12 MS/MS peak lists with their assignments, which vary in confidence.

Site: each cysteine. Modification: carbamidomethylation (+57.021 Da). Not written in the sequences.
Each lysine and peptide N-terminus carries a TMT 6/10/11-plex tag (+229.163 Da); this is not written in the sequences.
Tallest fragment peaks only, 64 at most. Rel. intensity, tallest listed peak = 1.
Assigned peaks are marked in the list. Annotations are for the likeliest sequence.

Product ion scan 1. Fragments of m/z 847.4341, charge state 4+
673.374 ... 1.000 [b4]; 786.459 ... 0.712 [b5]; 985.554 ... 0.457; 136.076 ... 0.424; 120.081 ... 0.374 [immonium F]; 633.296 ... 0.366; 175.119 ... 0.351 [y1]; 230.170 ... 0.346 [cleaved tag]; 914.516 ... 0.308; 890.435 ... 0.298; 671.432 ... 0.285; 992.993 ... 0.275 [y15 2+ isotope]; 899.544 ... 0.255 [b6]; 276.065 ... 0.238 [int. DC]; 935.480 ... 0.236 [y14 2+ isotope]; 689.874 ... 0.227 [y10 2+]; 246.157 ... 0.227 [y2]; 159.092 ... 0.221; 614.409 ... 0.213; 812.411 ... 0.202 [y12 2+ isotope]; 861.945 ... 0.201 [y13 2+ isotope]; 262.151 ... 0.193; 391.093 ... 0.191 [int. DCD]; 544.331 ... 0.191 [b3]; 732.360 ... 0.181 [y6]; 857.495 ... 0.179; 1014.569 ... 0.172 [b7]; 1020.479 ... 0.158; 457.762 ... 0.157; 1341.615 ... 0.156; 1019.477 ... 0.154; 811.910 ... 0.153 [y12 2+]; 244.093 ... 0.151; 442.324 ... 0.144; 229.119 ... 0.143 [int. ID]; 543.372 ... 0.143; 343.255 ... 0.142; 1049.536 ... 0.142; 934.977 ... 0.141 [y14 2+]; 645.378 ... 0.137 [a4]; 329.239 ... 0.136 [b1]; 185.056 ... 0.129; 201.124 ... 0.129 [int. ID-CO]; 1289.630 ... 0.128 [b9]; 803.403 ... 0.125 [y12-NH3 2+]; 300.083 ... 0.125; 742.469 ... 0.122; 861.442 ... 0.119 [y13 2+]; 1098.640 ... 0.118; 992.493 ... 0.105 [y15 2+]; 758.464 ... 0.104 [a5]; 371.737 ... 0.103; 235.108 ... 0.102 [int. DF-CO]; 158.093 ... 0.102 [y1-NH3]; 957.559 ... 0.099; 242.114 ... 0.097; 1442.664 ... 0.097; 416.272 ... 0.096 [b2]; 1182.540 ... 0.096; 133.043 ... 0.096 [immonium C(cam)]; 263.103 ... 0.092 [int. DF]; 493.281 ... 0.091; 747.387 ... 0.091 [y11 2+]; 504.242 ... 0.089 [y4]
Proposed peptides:
- VSQELIDCDIDFVEDTTSKVEEEAR as its M+1 isotope: fairly confident
PTMs: only the fixed ones; Protein: IP13321p (Dmel\CG15784, Q9W4C1); Residues: 20-44; Organism: Drosophila melanogaster; Neutral mass: 3385.707 Da (M+1 peak)

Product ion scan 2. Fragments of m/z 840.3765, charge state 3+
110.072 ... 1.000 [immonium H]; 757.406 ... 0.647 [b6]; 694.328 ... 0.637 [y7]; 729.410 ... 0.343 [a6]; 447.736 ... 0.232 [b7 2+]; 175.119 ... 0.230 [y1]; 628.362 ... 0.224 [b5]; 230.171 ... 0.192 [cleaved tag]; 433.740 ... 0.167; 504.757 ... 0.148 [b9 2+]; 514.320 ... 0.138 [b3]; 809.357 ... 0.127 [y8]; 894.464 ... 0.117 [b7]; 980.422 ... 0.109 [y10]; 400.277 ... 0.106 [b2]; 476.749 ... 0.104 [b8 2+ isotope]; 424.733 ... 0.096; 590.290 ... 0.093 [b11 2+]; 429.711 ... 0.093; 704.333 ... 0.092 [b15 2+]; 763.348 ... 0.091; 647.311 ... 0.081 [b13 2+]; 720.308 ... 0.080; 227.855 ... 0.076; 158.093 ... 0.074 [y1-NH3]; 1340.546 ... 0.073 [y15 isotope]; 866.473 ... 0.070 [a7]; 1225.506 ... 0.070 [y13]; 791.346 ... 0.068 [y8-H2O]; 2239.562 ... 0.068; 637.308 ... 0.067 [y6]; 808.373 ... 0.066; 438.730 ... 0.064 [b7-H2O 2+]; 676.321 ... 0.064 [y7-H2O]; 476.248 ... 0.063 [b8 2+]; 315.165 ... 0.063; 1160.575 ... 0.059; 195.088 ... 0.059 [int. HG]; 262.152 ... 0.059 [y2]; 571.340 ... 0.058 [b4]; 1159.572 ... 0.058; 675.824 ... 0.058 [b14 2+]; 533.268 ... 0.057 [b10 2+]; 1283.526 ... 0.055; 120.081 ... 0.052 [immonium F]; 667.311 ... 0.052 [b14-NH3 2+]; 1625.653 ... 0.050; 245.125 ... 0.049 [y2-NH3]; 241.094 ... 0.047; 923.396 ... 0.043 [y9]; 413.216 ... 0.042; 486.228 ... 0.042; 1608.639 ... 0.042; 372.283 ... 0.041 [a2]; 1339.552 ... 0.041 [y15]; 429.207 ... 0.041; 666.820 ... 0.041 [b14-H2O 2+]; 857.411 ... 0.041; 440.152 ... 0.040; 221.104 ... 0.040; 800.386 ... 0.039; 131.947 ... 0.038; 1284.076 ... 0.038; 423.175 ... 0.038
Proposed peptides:
- GLNGGEHGGGNGGGGMGNN[+0.9840]GGGNFSR as its M+1 isotope: fairly confident
PTMs: deamidation on N19; Protein: Glorund, isoform D (glo, A0ACD4DAT6); Residues: 559-584; Organism: Drosophila melanogaster; Neutral mass: 2518.108 Da (M+1 peak)

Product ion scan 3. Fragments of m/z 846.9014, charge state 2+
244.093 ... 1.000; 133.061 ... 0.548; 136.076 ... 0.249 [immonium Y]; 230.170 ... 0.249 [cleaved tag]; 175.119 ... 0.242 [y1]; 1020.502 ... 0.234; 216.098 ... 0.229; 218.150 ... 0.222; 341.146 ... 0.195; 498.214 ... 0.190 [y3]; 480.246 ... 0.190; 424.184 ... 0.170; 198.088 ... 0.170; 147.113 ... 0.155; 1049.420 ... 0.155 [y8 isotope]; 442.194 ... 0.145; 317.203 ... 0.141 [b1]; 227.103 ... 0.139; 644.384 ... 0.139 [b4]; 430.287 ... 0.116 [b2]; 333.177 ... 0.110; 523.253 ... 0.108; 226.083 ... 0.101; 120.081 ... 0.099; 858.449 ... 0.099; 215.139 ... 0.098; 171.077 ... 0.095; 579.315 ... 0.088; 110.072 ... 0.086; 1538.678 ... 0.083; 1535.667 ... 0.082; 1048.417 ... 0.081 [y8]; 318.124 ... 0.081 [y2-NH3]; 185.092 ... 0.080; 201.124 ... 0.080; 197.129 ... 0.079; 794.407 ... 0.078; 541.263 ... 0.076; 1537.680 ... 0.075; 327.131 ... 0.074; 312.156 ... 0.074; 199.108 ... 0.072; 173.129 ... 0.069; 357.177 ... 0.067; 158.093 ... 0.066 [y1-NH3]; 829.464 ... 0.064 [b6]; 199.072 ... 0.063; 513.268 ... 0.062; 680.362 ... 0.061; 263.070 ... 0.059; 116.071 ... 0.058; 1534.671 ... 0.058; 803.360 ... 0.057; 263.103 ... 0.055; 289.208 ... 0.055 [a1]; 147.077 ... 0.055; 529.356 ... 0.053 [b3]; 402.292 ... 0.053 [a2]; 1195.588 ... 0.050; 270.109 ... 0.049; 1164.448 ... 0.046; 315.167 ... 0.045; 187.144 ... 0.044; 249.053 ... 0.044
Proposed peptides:
- SLVDANYSDYCR as its M+1 isotope: confident
PTMs: only the fixed ones; Protein: Protein transport protein Sec31A (Sec31, A0A0B4LEZ1); Residues: 423-434; Organism: Drosophila melanogaster; Neutral mass: 1691.788 Da (M+1 peak)

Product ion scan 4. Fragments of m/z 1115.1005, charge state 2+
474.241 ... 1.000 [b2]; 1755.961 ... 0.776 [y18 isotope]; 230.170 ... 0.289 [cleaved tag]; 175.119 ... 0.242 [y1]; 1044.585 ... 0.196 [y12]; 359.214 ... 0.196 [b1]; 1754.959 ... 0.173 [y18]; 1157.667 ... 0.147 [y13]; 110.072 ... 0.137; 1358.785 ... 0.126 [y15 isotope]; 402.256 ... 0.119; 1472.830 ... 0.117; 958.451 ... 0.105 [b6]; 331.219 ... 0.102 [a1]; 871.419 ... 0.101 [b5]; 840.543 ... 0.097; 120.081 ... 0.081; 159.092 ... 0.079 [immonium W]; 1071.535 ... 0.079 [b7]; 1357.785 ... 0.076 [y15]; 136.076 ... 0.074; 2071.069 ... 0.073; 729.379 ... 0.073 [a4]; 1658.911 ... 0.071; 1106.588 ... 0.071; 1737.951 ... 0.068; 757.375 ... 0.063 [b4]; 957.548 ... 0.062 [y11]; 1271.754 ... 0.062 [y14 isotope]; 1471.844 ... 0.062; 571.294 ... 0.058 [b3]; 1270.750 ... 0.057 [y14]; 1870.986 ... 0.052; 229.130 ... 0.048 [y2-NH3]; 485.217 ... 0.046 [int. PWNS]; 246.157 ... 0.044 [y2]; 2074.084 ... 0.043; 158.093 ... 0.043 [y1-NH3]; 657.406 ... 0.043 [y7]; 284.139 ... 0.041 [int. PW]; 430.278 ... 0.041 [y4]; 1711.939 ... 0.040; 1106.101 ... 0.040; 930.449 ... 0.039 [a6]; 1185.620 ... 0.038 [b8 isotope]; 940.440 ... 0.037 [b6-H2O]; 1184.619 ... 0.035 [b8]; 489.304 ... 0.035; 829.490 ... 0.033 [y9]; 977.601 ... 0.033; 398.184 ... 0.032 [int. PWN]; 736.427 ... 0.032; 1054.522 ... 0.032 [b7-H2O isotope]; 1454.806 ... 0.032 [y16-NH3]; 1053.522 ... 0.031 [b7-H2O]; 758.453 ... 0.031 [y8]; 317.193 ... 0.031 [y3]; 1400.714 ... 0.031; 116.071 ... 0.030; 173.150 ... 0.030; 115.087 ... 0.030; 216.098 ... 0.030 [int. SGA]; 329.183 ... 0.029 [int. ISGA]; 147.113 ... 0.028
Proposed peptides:
- EDPWNSIISGAATGGILAAR as its M+1 isotope: confident
PTMs: only the fixed ones; Neutral mass: 2228.186 Da (M+1 peak)

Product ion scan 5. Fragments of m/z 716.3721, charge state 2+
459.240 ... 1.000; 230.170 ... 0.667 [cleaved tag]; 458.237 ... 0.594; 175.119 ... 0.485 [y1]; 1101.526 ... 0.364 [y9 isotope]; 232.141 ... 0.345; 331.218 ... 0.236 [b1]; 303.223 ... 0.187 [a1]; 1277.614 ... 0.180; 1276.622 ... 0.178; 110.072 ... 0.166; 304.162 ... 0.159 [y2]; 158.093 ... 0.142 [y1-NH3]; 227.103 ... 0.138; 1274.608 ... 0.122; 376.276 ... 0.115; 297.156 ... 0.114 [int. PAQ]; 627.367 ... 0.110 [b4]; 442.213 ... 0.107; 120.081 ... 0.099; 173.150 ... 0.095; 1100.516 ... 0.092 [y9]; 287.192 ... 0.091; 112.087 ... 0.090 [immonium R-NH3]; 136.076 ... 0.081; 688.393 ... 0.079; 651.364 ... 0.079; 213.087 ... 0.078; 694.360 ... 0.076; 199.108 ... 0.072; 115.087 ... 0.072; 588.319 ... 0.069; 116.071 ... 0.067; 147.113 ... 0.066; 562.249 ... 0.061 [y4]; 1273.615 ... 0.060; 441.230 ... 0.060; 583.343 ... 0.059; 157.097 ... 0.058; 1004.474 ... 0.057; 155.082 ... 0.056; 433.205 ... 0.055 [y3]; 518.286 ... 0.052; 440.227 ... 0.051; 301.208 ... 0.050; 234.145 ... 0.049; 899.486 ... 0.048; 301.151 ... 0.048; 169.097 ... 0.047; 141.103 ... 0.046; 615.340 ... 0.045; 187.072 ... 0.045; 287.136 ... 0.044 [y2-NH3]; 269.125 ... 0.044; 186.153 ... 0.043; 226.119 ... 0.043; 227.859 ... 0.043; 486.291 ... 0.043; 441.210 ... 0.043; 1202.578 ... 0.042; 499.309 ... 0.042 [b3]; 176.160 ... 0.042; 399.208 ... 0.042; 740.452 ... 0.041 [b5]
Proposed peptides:
- TPAQLEEEER as its M+1 isotope: confident
PTMs: only the fixed ones; Protein: Bromodomain containing 7/9 (Brd7-9, Q9VLX2); Residues: 430-439; Organism: Drosophila melanogaster; Neutral mass: 1430.730 Da (M+1 peak)

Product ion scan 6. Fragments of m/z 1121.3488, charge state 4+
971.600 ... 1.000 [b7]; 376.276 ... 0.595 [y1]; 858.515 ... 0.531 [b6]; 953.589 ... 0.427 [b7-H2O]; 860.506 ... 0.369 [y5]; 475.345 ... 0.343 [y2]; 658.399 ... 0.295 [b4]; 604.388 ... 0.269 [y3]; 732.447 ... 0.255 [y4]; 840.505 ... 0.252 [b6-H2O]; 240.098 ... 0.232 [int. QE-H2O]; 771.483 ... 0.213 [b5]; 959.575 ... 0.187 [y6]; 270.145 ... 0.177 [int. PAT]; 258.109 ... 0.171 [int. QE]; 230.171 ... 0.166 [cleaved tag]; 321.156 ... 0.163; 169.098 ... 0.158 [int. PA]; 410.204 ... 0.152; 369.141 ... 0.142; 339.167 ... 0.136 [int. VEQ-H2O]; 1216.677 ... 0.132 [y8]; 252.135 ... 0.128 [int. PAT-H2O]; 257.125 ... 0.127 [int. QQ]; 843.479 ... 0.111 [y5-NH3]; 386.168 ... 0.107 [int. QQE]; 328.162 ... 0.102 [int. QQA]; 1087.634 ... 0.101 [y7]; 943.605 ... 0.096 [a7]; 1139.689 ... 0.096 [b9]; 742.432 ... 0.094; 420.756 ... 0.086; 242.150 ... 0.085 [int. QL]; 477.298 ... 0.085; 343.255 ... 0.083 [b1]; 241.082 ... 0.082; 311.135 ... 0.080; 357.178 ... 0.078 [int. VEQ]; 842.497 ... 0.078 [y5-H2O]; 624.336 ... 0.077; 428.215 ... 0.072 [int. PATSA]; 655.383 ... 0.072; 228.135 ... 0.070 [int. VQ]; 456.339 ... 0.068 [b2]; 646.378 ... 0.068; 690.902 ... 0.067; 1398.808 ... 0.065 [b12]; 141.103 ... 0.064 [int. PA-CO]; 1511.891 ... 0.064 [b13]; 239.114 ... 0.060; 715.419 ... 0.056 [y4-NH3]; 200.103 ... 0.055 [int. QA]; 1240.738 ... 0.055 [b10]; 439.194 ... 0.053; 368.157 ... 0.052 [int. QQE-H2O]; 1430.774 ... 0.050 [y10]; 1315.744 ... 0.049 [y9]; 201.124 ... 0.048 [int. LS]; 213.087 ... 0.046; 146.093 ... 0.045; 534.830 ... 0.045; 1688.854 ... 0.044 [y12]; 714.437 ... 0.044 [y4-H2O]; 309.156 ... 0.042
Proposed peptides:
- ILSDISLPATSAITVQQAQQEQLQEEDVEQVQQEVK as its M+1 isotope: confident
PTMs: only the fixed ones; Protein: Centrosome-associated zinc finger protein Cp190 (Cp190, Q24478); Residues: 633-668; Organism: Drosophila melanogaster; Neutral mass: 4481.366 Da (M+1 peak)

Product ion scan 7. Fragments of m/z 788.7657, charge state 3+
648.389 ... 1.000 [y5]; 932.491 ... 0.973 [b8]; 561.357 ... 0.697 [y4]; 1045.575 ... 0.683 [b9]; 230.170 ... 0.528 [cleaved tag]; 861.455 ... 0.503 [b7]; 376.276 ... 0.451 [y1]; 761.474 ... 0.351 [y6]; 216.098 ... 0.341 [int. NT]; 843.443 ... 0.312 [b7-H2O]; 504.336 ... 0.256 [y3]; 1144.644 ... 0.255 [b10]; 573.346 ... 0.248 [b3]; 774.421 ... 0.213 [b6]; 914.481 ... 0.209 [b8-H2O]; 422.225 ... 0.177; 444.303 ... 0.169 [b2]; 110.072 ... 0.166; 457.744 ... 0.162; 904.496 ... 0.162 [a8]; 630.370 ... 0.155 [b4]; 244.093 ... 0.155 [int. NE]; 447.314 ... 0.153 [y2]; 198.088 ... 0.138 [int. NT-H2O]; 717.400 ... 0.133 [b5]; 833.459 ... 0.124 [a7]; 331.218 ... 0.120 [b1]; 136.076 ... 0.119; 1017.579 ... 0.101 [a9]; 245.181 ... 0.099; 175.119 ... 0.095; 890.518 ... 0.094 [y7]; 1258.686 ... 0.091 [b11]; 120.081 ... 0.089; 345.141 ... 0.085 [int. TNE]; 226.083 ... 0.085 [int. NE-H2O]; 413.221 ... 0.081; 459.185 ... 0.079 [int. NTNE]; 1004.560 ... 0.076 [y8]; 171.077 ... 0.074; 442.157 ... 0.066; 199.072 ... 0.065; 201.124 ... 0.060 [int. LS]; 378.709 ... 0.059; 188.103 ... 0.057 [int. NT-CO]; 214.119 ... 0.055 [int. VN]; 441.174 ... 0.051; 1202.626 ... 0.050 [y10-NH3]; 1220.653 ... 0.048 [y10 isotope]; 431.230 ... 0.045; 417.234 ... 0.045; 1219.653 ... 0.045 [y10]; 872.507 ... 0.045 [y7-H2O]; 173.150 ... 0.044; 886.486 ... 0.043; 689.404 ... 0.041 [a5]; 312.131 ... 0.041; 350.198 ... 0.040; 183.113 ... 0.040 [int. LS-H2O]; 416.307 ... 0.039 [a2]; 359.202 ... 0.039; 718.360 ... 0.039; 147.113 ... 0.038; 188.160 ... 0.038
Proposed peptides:
- TIEGSGSALVNTNELSGGAK as its M+1 isotope: confident
PTMs: only the fixed ones; Protein: Dynamin (shi, P27619); Residues: 338-357; Organism: Drosophila melanogaster; Neutral mass: 2363.275 Da (M+1 peak)

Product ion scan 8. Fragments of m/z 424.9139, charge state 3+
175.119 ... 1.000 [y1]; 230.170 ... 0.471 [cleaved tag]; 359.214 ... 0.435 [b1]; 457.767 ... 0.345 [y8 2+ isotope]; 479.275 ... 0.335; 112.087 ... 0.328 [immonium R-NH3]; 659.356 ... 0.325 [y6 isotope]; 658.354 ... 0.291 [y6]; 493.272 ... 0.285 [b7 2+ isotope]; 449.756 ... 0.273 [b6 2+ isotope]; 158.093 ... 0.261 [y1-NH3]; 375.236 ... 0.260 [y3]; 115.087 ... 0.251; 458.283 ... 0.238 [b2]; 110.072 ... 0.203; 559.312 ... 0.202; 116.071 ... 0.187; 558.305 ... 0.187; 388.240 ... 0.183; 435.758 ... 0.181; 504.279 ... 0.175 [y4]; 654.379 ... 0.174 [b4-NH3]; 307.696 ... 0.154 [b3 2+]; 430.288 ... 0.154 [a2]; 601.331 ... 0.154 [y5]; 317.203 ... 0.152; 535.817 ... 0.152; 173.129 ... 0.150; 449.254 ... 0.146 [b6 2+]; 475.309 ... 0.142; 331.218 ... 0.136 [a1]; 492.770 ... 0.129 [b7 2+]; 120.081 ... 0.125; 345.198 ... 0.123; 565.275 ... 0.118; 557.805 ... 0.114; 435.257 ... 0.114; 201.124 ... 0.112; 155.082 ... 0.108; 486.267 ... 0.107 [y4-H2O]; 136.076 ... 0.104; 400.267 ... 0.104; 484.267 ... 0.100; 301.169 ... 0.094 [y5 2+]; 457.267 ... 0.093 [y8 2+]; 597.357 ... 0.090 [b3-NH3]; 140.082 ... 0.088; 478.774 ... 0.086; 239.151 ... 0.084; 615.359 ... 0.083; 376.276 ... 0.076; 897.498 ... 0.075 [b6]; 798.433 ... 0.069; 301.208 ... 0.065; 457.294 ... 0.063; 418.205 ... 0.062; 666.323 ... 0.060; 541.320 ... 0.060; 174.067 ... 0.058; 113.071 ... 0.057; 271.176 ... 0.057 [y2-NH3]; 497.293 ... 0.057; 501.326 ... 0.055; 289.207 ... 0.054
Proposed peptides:
- EVRGPESIR as its M+1 isotope: confident
PTMs: only the fixed ones; Protein: ATPase ASNA1 homolog (CG1598, Q7JWD3); Residues: 310-318; Organism: Drosophila melanogaster; Neutral mass: 1271.720 Da (M+1 peak)

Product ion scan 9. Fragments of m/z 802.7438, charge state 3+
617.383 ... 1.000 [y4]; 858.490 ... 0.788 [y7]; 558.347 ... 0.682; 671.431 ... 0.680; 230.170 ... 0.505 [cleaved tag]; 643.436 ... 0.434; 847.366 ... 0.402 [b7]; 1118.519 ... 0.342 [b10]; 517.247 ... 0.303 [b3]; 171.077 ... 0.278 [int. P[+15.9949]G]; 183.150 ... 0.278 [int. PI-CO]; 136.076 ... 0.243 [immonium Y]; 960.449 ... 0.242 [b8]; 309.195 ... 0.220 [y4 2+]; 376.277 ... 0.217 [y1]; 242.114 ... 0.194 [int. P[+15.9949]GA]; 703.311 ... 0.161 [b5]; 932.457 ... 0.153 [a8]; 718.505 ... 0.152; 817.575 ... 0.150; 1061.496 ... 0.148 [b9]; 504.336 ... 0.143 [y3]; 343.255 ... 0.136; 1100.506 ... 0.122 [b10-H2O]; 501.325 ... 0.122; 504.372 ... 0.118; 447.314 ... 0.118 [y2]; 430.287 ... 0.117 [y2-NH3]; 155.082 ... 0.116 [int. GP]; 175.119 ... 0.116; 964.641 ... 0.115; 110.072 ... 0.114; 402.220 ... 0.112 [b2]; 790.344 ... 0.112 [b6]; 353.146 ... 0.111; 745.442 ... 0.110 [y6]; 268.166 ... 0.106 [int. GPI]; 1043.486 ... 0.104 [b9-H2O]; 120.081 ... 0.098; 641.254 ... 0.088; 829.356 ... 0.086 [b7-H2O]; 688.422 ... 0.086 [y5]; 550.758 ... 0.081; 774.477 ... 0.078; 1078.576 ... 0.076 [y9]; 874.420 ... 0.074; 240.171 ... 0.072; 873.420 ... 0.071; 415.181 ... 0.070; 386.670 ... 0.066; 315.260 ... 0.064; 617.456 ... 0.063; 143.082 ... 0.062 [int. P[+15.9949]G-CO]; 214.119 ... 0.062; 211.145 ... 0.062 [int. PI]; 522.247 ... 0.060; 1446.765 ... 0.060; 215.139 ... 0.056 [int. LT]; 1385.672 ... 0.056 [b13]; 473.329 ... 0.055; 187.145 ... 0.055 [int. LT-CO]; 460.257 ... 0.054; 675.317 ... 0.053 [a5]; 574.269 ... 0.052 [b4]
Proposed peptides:
- GDDGESGLTGPIGYP[+15.9949]GAP[+15.9949]GAK: fairly confident
PTMs: oxidation on P15 and oxidation on P18; Mass error: -0.9 ppm; Protein: Viking, isoform A (vkg, Q9VMV5); Residues: 1023-1043; Organism: Drosophila melanogaster; Neutral mass: 2405.210 Da

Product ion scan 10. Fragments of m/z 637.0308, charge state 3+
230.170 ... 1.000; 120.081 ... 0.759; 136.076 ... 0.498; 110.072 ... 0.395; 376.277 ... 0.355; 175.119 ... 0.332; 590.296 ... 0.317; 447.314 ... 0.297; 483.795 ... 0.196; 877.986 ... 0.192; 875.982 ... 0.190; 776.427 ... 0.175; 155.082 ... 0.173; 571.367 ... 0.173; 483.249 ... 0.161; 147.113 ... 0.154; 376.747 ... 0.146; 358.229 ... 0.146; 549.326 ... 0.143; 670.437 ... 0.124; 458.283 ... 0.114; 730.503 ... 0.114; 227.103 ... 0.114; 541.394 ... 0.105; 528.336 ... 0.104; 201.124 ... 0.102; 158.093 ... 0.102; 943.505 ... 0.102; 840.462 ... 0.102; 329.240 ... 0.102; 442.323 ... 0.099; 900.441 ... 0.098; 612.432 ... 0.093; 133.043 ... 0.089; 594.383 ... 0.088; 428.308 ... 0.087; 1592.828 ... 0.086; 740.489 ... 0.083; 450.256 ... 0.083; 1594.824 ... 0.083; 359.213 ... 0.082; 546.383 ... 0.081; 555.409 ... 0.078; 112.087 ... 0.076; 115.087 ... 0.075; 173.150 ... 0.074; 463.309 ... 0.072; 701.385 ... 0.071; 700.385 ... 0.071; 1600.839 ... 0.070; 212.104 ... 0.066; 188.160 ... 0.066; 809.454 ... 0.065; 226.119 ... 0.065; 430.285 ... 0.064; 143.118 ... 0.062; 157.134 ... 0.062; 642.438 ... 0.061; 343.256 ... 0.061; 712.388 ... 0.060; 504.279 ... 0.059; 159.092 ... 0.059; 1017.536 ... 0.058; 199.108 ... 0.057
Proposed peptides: no confident match
Neutral mass: 1908.071 Da

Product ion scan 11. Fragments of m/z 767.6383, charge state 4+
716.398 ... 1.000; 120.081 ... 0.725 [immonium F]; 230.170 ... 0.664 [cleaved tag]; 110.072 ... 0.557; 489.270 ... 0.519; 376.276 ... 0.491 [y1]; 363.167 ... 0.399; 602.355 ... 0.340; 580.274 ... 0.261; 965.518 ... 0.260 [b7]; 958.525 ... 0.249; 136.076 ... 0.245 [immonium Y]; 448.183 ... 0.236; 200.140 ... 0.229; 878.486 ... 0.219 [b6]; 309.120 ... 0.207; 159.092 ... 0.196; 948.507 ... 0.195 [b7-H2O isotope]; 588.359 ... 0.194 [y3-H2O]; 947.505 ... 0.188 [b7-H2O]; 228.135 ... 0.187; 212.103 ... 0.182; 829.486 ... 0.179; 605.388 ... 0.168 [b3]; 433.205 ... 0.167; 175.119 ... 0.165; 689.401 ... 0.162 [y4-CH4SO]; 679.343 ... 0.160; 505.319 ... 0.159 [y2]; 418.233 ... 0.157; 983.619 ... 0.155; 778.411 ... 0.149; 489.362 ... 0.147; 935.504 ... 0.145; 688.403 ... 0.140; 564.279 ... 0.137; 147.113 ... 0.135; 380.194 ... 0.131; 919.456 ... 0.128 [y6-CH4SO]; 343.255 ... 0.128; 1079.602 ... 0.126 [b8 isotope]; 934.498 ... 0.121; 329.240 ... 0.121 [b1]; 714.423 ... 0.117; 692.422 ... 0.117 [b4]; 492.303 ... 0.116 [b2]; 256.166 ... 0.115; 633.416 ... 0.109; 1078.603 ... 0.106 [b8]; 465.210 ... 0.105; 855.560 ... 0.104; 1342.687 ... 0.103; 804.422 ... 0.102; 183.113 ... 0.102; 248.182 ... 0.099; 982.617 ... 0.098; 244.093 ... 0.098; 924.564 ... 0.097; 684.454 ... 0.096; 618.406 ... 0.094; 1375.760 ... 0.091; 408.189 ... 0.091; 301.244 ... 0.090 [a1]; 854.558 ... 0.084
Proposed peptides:
- VYLSADSLMLNIQDSGFDDM[+15.9949]TEK as its M+1 isotope: tentative
- VYLSADSLM[+15.9949]LNIQDSGFDDMTEK as its M+1 isotope: doubtful
The site of the modification is ambiguous.
Protein: Prohibitin (Phb2, A8DYI6); Residues: 272-294; Organism: Drosophila melanogaster; Neutral mass: 3066.524 Da (M+1 peak)

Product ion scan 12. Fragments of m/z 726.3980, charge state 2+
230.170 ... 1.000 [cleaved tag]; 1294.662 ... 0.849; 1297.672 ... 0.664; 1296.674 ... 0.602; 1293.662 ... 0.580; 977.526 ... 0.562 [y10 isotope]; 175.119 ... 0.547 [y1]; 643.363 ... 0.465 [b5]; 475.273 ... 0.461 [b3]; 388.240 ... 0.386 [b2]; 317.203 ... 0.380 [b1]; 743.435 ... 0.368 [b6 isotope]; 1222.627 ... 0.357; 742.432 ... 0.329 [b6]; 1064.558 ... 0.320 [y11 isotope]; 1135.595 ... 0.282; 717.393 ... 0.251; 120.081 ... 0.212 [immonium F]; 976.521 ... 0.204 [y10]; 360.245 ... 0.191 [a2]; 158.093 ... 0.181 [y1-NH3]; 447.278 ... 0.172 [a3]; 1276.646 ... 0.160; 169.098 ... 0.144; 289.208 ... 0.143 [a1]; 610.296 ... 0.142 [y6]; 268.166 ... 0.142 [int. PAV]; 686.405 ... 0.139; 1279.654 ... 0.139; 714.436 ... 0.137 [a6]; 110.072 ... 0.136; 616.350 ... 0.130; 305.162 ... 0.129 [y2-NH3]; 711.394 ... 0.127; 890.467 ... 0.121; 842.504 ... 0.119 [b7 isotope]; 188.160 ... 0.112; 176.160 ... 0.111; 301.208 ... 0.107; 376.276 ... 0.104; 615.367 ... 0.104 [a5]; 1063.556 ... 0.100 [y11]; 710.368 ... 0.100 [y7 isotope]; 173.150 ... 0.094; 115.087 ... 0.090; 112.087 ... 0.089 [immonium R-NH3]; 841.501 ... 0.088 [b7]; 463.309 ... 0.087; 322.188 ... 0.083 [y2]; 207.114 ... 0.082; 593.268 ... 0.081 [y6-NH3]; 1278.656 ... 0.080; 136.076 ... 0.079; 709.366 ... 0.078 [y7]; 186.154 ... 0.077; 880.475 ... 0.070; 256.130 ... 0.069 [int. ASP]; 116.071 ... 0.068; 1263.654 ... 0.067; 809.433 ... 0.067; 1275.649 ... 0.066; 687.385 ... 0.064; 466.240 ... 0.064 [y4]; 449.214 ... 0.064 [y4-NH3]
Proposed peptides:
- SASPAVVGSGSFR as its M+1 isotope: confident
PTMs: only the fixed ones; Protein: LP18708p (nocte, Q9W2U7); Residues: 475-487; Organism: Drosophila melanogaster; Neutral mass: 1450.781 Da (M+1 peak)

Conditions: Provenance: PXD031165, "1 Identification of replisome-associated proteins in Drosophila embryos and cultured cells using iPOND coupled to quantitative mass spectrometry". Organism of origin: Drosophila melanogaster. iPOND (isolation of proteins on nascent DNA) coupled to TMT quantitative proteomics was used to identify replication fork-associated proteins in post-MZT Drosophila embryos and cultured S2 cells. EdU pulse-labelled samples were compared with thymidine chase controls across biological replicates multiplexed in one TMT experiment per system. Sample conditions: extract: iPOND streptavidin pull-down of EdU-labelled nascent chromatin; multiplexed conditions: EdU pulse and thymidine chase replicates. Proteins were subjected to digestion with trypsin. Fragmented by HCD.